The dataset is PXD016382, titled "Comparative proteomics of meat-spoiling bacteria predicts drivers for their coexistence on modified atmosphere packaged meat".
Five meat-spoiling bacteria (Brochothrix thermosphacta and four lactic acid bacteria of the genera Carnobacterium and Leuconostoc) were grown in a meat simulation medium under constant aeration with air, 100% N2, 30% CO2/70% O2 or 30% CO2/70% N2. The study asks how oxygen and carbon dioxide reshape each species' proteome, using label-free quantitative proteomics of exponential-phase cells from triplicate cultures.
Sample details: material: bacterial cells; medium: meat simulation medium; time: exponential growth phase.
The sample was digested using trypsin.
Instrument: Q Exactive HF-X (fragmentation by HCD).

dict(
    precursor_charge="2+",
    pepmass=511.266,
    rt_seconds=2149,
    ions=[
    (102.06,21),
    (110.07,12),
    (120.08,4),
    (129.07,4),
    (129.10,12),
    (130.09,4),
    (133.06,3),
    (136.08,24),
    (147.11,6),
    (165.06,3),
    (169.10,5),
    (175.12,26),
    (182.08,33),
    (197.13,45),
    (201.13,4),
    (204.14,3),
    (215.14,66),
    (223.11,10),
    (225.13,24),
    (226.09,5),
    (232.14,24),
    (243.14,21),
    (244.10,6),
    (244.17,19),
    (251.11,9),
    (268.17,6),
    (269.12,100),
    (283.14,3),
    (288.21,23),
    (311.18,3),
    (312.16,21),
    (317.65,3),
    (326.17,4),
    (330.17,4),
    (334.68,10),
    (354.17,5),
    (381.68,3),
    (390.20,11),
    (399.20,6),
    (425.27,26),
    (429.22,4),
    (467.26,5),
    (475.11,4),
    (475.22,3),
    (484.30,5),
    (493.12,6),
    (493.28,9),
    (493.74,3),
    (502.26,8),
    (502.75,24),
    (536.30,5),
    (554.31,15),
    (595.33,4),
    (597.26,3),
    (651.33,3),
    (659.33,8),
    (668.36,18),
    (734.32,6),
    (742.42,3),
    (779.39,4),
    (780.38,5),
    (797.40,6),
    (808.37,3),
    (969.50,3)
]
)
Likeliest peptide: (-17.03)-QLENEHLR
Estimated confidence: 0.99
Also possible: n/a
Modified residues: cyclisation to pyroglutamate on the N-terminus
Backbone bonds with an ion: 6 of 7
Measured neutral mass: 1020.517 Da
Residues the ladder does not order: Q1-L2
Identified fragments: [(102.06, "imm E"), (110.07, "imm H"), (175.12, "y1"), (197.13, "a2"), (225.13, "b2"), (288.21, "y2"), (334.68, "y5²⁺"), (354.17, "b3"), (390.20, "y6-H2O²⁺"), (399.20, "y6²⁺"), (425.27, "y3"), (502.26, "precursor-H2O²⁺"), (502.75, "precursor-NH3²⁺"), (536.30, "y4-H2O"), (554.31, "y4"), (597.26, "b5"), (651.33, "y5-NH3"), (668.36, "y5"), (734.32, "b6"), (779.39, "y6-H2O"), (780.38, "y6-NH3"), (797.40, "y6")]